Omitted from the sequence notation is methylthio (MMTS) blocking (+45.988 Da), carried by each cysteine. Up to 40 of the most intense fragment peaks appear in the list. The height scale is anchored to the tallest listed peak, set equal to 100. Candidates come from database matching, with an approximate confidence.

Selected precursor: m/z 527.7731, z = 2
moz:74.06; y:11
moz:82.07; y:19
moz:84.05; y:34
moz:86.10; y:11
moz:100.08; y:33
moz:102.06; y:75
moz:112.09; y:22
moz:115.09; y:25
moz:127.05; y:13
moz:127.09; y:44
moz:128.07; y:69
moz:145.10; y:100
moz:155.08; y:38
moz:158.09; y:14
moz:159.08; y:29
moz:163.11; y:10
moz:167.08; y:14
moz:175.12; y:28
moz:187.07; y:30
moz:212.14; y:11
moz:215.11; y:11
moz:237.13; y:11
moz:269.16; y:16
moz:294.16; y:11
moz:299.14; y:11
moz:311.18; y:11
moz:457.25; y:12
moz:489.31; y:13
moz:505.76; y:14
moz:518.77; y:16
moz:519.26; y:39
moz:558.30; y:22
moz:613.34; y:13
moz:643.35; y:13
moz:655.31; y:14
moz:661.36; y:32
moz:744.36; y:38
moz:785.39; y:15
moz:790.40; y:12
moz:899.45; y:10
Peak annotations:
175.12,y1 +R
457.25,y5
558.30,y6 +T
744.36,y8 +GE
155.08,b2 +GP
311.18,b3 +R
655.31,b7
158.09,y1-NH3
215.11,y2-NH3
294.16,b3-NH3
127.09,a2
518.77,prec-H2O(2+)
519.26,prec-NH3(2+)
74.06,imm. T
84.05,imm. E-H2O
102.06,imm. E
112.09,imm. R-NH3
Top hit: GPRGETGPAGR
Probability correct: 99%
Lower-ranked matches: none close
Mods: none; Calculated mass: 1053.5316 Da; Precursor error: +0.1 ppm; Bonds covered: 6 of 10; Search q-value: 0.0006; Protein match: Collagen alpha-1(I) chain (COL1A1, P02452); Position in protein: 908-918; Taxon: Homo sapiens; Precursor neutral mass: 1053.532 Da; Order taken from the database: G1-P2, G4-E5, P8-G10

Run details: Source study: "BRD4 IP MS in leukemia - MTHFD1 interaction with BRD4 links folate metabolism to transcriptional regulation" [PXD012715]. Taxon: Homo sapiens. Conditions of this sample: material: nuclear extract of leukemia cells; treatment: IgG control pull-down; extract: BRD4 immunopurification, on-bead digest. The proteins had been digested by trypsin. The spectra come from Q Exactive, and fragmentation was by HCD.